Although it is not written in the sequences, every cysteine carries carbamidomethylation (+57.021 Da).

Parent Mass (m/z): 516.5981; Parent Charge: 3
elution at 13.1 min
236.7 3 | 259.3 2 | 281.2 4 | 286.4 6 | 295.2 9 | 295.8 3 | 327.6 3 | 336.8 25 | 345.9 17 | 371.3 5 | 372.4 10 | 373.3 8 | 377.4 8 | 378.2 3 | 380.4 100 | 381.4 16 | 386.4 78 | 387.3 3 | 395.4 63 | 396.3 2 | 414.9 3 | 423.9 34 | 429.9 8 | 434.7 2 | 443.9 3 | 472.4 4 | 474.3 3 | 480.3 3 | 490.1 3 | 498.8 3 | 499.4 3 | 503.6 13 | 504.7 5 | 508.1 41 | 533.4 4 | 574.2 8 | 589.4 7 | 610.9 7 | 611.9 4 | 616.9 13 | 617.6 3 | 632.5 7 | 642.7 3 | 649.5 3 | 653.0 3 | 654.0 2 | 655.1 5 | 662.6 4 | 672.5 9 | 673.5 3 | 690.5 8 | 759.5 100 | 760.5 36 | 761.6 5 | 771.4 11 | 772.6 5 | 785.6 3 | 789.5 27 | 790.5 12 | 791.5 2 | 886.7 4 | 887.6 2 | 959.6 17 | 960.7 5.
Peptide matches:
#1 HNHTVTVPEGETVK | 90%
Elemental formula: C66H106N20O23
Calculated mass: 1546.7740 Da
Precursor error: -1.0 ppm
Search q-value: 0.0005
Source protein: Anti-sigma-W factor RsiW (rsiW, Q45588)
Protein positions: 125-138
Measured neutral mass: 1546.772 Da
Peptide ends: one end was not made by the enzyme
Marked peaks: {"b5^2+": 295.2, "b6^2+": 345.9, "y7^2+": 380.4, "b7-H2O^2+": 386.4, "b7^2+": 395.4, "y8^2+": 429.9, "b8^2+": 443.9, "y9^2+": 480.3, "b9^2+": 508.1, "y5": 533.4, "b5": 589.4, "b6-H2O": 672.5, "b6-H2O M+1": 673.5, "b6": 690.5, "y7": 759.5, "y7 M+1": 760.5, "b7-H2O": 771.4, "b7-H2O M+1": 772.6, "b7": 789.5, "b7 M+1": 790.5, "y9": 959.6, "y9 M+1": 960.7}

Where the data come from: Origin (species): Bacillus subtilis subsp. subtilis str. 168. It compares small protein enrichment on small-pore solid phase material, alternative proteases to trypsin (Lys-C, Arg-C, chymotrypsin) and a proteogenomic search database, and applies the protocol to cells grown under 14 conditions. The sample: strain: 168 trp+; material: cells (intracellular proteins); extract: Lys-C digest; method: LTQ Orbitrap Elite, CID. enzyme=trypsin. Which fragmentation method? CID. Fragment m/z values are accurate only to about 0.5.